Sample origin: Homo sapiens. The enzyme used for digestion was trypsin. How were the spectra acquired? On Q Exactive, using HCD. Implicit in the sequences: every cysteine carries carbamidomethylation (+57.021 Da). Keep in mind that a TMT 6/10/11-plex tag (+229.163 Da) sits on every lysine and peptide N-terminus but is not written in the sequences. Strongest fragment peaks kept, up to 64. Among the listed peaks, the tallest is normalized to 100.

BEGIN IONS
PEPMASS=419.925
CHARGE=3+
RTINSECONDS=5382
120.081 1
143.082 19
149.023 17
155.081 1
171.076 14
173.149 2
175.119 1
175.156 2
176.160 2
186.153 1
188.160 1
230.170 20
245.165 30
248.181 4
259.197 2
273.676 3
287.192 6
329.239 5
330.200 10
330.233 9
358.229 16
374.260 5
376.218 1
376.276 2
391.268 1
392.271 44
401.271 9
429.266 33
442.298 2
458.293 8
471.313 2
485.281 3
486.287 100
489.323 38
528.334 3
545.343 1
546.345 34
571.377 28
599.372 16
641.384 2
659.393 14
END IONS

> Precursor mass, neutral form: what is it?
1256.753 Da, obtained as 3 × (m/z − 1.00728).

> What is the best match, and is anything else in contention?
GAAGLP(+15.99)GP(+15.99)K
Conf.: fairly confident
Not ruled out: n/a

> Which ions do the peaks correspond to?
y1 +K (376.276), y2 +P(+15.99) (489.323), y2²⁺ (245.165), y3 +G (546.345), y3²⁺ (273.676), y4 +P(+15.99) (659.393), y4²⁺ (330.200), b1 +G (287.192), b2 +A (358.229), b3 +A (429.266), b4 +G (486.287), b5 +L (599.372), y2-H2O (471.313), y3-H2O (528.334), y4-H2O (641.384), a1 (259.197), a2 (330.233), a3 (401.271), a4 (458.293), a5 (571.377), AA internal (143.082), P(+15.99)G internal (171.076), tag ion (230.170)

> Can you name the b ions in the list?
b1, b2, b3, b4 and b5.

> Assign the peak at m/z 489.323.
m/z 489.323 is assigned as y2, that is, the last 2 residues (PK), charge 1+.